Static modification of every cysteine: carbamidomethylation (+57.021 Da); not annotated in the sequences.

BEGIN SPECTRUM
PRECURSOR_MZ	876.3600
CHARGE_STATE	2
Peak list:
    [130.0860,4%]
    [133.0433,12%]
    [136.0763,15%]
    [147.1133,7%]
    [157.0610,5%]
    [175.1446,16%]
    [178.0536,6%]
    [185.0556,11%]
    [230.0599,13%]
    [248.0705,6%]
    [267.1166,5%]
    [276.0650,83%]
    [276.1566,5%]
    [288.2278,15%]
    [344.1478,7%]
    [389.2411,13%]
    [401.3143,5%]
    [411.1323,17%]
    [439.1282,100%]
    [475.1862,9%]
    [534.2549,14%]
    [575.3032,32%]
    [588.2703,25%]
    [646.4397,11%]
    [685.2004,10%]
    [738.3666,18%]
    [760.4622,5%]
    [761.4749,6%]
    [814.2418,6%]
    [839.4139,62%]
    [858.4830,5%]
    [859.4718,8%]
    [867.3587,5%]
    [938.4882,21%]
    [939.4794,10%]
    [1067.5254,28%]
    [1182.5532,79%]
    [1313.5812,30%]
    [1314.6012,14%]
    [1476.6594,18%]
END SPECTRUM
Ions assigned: {"y1+": 147.11, "y2+": 276.16, "y3+": 389.24, "y5+": 575.30, "y6+": 738.37, "y7+": 839.41, "y8+": 938.49, "y9+": 1067.53, "y10+": 1182.55, "y11+": 1313.58, "y12+": 1476.66, "b2+": 276.07, "b3+": 439.13, "b5+": 685.20, "b6+": 814.24, "y1-NH3+": 130.09, "a1+": 133.04, "a2+": 248.07, "a3+": 411.13, "parent-H2O++": 867.36, "internal DEV": 344.15, "internal MDEV": 475.19, "Imm-Y": 136.08}
Leading candidate: CDYMDEVTYGELEK
Probability correct: 99%
Next best: none
Calculated mass: 1750.7066 Da
Matched intensity: 77%
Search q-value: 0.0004
Protein match: Heterogeneous nuclear ribonucleoprotein U-like protein 2 (HNRNPUL2, Q1KMD3)
Protein positions: 602-615
Species: Homo sapiens
Precursor neutral mass: 1750.705 Da
Stretches of unproven order: C1-D2, G10-E11

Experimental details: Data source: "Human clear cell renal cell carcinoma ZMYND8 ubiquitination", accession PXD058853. The specimen is from Homo sapiens. The sample: strain: HEK293T; material: cell lysate immunoprecipitate; genotype: overexpression of tagged ZMYND8, ubiquitin and SPOP. The proteins underwent trypsin digestion. The spectra were recorded on LTQ Orbitrap Elite. Note that fragments of known charge are reported as if singly charged.